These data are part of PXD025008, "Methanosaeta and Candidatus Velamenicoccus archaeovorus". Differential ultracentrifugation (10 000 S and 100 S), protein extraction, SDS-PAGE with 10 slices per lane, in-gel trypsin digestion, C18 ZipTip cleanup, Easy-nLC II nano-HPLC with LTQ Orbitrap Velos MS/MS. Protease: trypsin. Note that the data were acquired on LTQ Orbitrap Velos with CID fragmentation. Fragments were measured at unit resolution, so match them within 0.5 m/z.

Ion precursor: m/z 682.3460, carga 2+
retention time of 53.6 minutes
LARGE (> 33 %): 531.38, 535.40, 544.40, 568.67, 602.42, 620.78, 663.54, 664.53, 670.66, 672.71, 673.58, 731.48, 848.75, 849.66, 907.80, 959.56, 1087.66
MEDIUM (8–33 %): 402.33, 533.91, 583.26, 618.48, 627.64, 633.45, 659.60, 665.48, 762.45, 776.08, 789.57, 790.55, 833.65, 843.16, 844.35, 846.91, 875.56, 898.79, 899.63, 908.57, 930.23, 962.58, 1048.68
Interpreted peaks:
402.33: y3 +LNR
531.38: y4 +E
602.42: y5 +A
731.48: y6 +E
844.35: y7 +L
959.56: y8 +D
1087.66: y9 +Q
544.40: y9^2
633.45: b5
762.45: b6 +E
962.58: b8 +AE
673.58: prec-H2O^2
Call: YLQDLEAELNR - almost certain
Modifications: none | Elemental formula: C59H94N16O21 | Theoretical neutral mass: 1362.6779 Da | Mass error: -0.4 ppm | Matched intensity: 36% | Order not shown by the fragments: Y1-L2, L9-R11